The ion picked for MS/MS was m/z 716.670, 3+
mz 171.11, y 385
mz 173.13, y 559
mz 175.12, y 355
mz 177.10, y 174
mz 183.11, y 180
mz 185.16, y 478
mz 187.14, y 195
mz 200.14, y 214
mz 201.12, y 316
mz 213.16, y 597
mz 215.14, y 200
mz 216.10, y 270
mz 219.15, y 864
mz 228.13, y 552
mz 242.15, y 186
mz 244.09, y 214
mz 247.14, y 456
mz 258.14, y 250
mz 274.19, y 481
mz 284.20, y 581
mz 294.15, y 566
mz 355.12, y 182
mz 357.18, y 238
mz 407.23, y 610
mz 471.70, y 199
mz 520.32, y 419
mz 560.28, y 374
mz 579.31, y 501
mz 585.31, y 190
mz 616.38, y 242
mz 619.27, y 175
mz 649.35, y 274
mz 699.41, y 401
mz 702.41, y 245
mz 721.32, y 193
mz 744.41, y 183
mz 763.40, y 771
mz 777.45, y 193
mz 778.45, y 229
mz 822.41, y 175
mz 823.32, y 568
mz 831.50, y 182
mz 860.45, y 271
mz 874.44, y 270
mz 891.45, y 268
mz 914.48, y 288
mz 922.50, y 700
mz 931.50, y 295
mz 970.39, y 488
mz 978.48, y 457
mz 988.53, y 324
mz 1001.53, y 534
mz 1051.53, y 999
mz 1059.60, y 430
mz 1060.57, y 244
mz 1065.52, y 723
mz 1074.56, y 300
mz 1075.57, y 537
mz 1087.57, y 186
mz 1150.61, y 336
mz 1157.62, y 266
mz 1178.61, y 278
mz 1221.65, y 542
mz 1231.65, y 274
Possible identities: {"VFEQDM[+15.9949]GFLSSQNEILM[+15.9949]K": "confident, 99%"}
Formula: C93H146N22O32S2
Monoisotopic mass: 2146.9915 Da
Share of listed intensity explained: 34%
Precursor neutral mass: 2146.988 Da
Annotated peaks: 219.15 (a2) | 763.40 (y6) | 1065.52 (y9) | 407.23 (y3) | 823.32 (b7) | 294.15 (y2) | 1001.53 (y9-CH4SO) | 970.39 (b8) | 978.48 (y8) | 247.14 (b2) | 520.32 (y4) | 1178.61 (y10) | 649.35 (y5) | 874.44 (y7-NH3) | 891.45 (y7) | 357.18 (NEI internal) | 619.27 (b5)

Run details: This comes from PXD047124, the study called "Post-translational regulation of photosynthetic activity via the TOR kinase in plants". The sample is from Nicotiana benthamiana. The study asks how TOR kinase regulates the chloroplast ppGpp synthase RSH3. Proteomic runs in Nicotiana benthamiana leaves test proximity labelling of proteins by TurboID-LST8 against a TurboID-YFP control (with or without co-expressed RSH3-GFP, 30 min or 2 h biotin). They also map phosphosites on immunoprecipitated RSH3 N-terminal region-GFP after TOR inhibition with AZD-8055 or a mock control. The proteins had been digested by trypsin. Setup: Q Exactive, HCD.